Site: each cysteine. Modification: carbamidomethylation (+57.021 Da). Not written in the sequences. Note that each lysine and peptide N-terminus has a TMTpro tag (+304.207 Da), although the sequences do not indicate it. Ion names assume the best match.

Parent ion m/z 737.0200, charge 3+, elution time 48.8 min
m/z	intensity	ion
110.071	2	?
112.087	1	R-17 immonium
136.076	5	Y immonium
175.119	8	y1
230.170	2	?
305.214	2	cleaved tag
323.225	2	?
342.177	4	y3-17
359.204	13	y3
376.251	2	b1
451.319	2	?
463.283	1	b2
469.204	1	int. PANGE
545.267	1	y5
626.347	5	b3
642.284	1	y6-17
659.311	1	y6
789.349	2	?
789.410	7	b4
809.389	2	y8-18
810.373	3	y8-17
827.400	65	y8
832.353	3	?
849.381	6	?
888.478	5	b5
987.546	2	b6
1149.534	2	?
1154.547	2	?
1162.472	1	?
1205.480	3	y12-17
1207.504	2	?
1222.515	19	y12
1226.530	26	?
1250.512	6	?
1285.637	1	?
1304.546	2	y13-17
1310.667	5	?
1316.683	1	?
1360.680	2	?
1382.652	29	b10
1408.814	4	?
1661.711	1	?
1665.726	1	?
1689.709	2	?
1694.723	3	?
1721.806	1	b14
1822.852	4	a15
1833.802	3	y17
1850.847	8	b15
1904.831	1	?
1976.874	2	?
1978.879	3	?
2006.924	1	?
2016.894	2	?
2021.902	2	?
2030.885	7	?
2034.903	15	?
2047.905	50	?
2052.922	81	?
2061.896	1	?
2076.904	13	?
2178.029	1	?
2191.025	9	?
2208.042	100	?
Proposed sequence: ASYYVVSGNDPANGEPSR, carrying a sodium ion in place of a proton (+21.982 Da) at an undetermined site
Estimated confidence: 90%
Measured neutral mass: 2208.038 Da

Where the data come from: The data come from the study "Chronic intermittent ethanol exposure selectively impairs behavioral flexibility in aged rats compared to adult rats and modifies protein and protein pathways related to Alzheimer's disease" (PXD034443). Biological source: Rattus norvegicus. Sample details: material: hippocampus; time: young adult (8 weeks old at start); tmt mix: ethanol gavage and water gavage rats; fraction: 20. Digestion: trypsin. The instrument in this experiment was Q Exactive HF.